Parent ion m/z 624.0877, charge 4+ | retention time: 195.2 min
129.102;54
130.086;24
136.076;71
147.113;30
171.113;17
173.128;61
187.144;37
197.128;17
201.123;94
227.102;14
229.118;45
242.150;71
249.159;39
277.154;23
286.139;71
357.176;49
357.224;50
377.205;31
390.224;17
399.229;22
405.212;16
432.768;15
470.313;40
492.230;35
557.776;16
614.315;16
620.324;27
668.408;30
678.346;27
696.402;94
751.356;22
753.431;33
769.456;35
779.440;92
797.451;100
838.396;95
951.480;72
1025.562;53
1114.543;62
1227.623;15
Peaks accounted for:
ion	m/z
y1-H2O	129.102
y1-NH3	130.086
imm Y	136.076
y1	147.113
internal LG	171.113
a2	173.128
b2	201.123
internal PE	227.102
internal ID	229.118
internal LGA	242.150
internal LY-CO	249.159
internal LY	277.154
internal DLG	286.139
internal DLGA	357.176
b3	357.224
y3	377.205
b7-H2O^2+	390.224
b7^2+	399.229
internal GALY	405.212
y4	492.230
y9^2+	557.776
y10^2+	614.315
y5	620.324
a6	668.408
y12^2+	678.346
b6	696.402
a7	769.456
b7-H2O	779.440
b7	797.451
y7	838.396
y8	951.480
b9	1025.562
y9	1114.543
y10	1227.623
Sequence: SIRLPETIDLGALYLSMKDTEK
Probability: 0.99
Runners-up: none
Mods: none
Molecular formula: C110H185N27O36S
Calculated monoisotopic mass: 2492.3196 Da
Precursor mass error: +0.8 ppm
Matched intensity: 91%
Backbone bonds with an ion: 14 of 21
Source protein: Pleckstrin (PLEK, P08567)
Taxon: Homo sapiens

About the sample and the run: Species of origin: Homo sapiens. Conditions of this sample: material: peripheral blood mononuclear cells; treatment: untreated control; extract: cytoplasmic proteins; method: LC-MS/MS, Q Exactive. Digestion protease: trypsin. The method of fragmentation was HCD.